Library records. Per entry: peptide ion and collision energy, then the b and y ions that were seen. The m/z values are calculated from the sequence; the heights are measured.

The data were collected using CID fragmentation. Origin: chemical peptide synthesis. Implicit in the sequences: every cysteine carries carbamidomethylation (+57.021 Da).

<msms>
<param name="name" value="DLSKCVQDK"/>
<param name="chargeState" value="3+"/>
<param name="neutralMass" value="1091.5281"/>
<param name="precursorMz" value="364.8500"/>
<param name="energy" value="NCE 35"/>
<mz>147.113 222.626 229.118 245.137 262.140 316.150 325.152 352.176 389.200 390.198 416.205 432.716 444.245 473.719 489.258 489.267 604.276 649.297 703.344</mz>
<I>1 1 11 1 1 2 1 1 2 3 1 100 1 2 3 3 1 1 1</I>
<annotation>"y1" "b4++" "b2" "y4++" "y2" "b3" "y5++" "b6++" "y6++" "y3" "b7++" "y7++" "b4" "b8++" "y8++" "y4" "b5" "y5" "b6"</annotation>
</msms>

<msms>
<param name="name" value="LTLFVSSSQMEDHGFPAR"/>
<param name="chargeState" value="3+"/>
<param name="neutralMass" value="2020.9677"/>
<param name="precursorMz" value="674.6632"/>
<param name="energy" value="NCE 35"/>
<mz>215.139 246.156 274.153 328.223 343.209 400.196 464.717 475.292 530.237 547.299 574.360 594.267 637.783 661.392 681.299 684.358 724.815 738.345 748.424 766.856 774.349 799.385 835.456 840.390 847.883 904.425 924.435 928.427 954.949 963.515 1059.468 1094.555 1187.526 1223.598 1338.625 1361.590 1448.622</mz>
<I>2 1 2 2 5 4 3 9 9 5 20 9 17 9 5 4 100 1 2 2 98 6 9 2 93 90 2 2 8 2 2 1 1 1 1 1 1</I>
<annotation>"b2" "y2" "y5++" "b3" "y3" "y7++" "y8++" "b4" "y9++" "y5" "b5" "y10++" "y11++" "b6" "y12++" "y6" "y13++" "b13++" "b7" "b14++" "y14++" "y7" "b8" "b15++" "y15++" "y16++" "b17++" "y8" "y17++" "b9" "y9" "b10" "y10" "b11" "b12" "y12" "y13"</annotation>
</msms>

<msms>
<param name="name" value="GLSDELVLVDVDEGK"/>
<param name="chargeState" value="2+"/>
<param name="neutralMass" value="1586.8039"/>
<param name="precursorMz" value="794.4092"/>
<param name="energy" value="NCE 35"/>
<mz>258.145 333.177 373.172 381.187 448.204 487.264 502.214 547.272 608.327 615.298 662.299 709.357 714.367 761.368 765.898 827.451 874.452 926.519 973.520 1041.546 1086.604 1140.615 1215.647 1255.642 1330.674 1384.684 1417.706 1441.706</mz>
<I>1 4 1 1 14 1 3 12 1 14 94 3 51 64 2 40 100 61 39 9 15 14 3 5 2 7 2 1</I>
<annotation>"b3" "y3" "b4" "y7++" "y4" "y9++" "b5" "y5" "y11++" "b6" "y6" "y13++" "b7" "y7" "y14++" "b8" "y8" "b9" "y9" "b10" "y10" "b11" "y11" "b12" "y12" "b13" "y13" "b14"</annotation>
</msms>

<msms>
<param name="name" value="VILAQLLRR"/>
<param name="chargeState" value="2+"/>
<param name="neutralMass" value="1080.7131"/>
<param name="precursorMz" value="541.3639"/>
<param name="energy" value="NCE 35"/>
<mz>175.119 213.160 279.198 326.244 331.220 343.227 378.746 397.281 435.288 444.304 454.308 491.830 525.340 557.388 638.424 685.447 751.508 756.484 869.568 907.609 982.652</mz>
<I>43 45 2 30 6 5 17 10 60 12 3 20 14 9 10 10 4 13 15 100 1</I>
<annotation>"y1" "b2" "y4++" "b3" "y2" "y5++" "y6++" "b4" "y7++" "y3" "b8++" "y8++" "b5" "y4" "b6" "y5" "b7" "y6" "y7" "b8" "y8"</annotation>
</msms>

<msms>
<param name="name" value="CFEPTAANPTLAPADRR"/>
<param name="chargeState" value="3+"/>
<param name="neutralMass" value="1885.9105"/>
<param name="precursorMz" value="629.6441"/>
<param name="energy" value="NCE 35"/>
<mz>175.119 223.627 259.146 308.106 331.220 343.191 399.733 437.149 446.247 450.257 498.783 517.284 534.202 555.804 591.323 614.337 635.249 677.365 685.374 706.286 725.892 777.324 790.413 798.458 863.947 891.367 996.559 1089.467 1110.601 1181.639 1202.551 1273.588 1556.705</mz>
<I>1 1 1 9 1 1 1 21 1 1 1 1 1 2 6 1 1 2 1 1 100 1 37 1 1 1 1 1 1 1 1 1 1</I>
<annotation>"y1" "y3++" "y4++" "b2" "y2" "y6++" "y7++" "b3" "y3" "y8++" "y9++" "y4" "b4" "y10++" "y11++" "y5" "b5" "y13++" "y6" "b6" "y14++" "b7" "y15++" "y7" "y16++" "b8" "y9" "b10" "y10" "y11" "b11" "b12" "b15"</annotation>
</msms>